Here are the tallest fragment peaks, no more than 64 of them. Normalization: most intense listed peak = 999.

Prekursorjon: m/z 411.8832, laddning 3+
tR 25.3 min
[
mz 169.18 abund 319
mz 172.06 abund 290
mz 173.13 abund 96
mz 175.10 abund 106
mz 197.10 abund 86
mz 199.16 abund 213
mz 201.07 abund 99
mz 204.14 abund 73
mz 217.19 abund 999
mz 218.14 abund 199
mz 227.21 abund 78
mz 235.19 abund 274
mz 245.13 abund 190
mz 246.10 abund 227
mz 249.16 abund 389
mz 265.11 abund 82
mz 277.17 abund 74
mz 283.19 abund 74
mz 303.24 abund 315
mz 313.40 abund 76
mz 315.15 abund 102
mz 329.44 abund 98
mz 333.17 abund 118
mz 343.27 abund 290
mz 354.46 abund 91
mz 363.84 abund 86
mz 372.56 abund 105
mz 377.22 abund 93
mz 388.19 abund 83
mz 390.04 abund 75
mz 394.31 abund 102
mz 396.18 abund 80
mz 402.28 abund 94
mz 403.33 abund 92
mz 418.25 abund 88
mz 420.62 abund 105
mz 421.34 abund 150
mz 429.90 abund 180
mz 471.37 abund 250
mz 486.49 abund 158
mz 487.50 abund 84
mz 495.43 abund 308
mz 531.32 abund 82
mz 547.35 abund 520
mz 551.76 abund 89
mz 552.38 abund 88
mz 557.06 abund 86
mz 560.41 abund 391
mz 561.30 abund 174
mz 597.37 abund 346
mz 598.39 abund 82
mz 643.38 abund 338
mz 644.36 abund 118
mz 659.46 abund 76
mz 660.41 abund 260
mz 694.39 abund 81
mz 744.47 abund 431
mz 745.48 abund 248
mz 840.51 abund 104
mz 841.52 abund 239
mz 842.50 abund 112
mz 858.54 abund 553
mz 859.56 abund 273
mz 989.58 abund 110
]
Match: MLMNTGDKPVK (very high, 99%)
Molecular formula: C52H92N14O16S2 | Monoisotopic mass: 1232.6257 Da | Explained intensity: 45% | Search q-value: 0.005 | Observed mass: 1232.628 Da | Order taken from the database: G6-D7, P9-K11
Matched peaks: 217.19 a2 | 858.54 y8 | 744.47 y7 | 249.16 y7^3 | 643.38 y6 | 495.43 y9^2 | 343.27 y3 | 859.56 y8 M+1 | 471.37 y4 | 745.48 y7 M+1 | 841.52 y8-NH3 | 245.13 b2 | 429.90 y8^2 | 644.36 y6 M+1 | 842.50 y8-NH3 M+1 | 989.58 y9 | 840.51 y8-H2O | 551.76 y10^2 | 227.21 b2-H2O | 313.40 y6-H2O^2

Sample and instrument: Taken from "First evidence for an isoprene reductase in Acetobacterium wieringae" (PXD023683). Recorded for this sample: organism: enrichment culture (Acetobacterium wieringae and Comamonas sp.); material: cells; medium: H2/bicarbonate minimal medium; treatment: no isoprene; time: 10 days. The enzyme used for digestion was trypsin. Instrument = Orbitrap Fusion Lumos; fragmentation = HCD. Fragment tolerance: 0.5 m/z.